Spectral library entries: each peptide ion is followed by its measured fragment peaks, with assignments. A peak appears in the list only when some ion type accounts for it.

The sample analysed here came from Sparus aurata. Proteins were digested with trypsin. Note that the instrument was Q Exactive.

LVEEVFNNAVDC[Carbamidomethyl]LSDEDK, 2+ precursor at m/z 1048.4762
    147.112|43 y1+
    171.111|32 AV internal
    185.164|100 a2+
    201.122|35 LS internal
    213.158|69 b2+
    229.117|42 VE internal
    259.090|53 EE internal
    262.139|34 y2+
    340.148|25 VEE-H2O internal
    342.200|47 b3+
    358.159|55 VEE internal
    471.242|77 b4+
    506.209|22 y4+
    593.239|57 y5+
    866.349|39 y7+
    981.377|90 y8+
    1080.442|69 y9+
    1151.479|56 y10+
    1265.526|48 y11+
    1379.570|52 y12+
    1526.630|83 y13+
    1625.711|23 y14+
Certainty: confident